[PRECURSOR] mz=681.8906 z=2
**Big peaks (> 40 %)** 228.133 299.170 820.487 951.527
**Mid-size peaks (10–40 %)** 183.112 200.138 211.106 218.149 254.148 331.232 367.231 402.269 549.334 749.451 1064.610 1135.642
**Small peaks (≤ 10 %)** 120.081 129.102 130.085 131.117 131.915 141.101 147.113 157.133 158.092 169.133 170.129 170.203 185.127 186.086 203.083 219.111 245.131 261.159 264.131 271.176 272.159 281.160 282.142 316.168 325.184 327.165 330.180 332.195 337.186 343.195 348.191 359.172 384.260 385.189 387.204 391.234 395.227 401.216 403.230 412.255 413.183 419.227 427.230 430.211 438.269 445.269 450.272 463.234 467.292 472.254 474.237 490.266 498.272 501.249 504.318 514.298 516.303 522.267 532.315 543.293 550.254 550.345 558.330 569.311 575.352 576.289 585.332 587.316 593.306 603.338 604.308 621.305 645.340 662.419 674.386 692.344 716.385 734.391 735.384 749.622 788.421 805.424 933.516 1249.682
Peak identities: y1+ +K 147.113; y2+ +A 218.149; y3+ +L 331.232; y4+ +A 402.269; y5+ +F 549.334; y6+ +L 662.419; y7+ +S 749.451; y8+ +A 820.487; y9+ +M 951.527; y10+ +L 1064.610; y11+ +A 1135.642; y12+ +N 1249.682; b2+ +LN 228.133; b3+ +A 299.170; b4+ +L 412.255; b5+ +M 543.293; y1-H2O+ 129.102; y1-NH3+ 130.085; y4-H2O+ 384.260; y5-NH3+ 532.315; y9-H2O+ 933.516; b2-NH3+ 211.106; b3-H2O+ 281.160; b3-NH3+ 282.142; b4-NH3+ 395.227; a2+ 200.138; a3+ 271.176; int AL-CO 157.133; int NA-CO 158.092; int AL 185.127; int NA 186.086; int MA 203.083; int FA 219.111; int LM 245.131; int ASL-H2O 254.148; int LF 261.159; int ASL 272.159; int ALM 316.168; int SLF-H2O 330.180; int LFA 332.195; int SLF 348.191; int ALMA 387.204; int FALA 403.230; int ASLF 419.227; int NALM 430.211; F immonium 120.081
Peptide candidates:
1. LNALMASLFALAK, 0.99
Modifications: none | Calculated monoisotopic mass: 1361.7741 Da | Matched intensity: 76% | Cleavages seen: 12 of 12 | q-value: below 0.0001 | Stretches of unproven order: none

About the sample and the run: Digested with trypsin. The measurements used Orbitrap Exploris 480 as the mass spectrometer and HCD for fragmentation.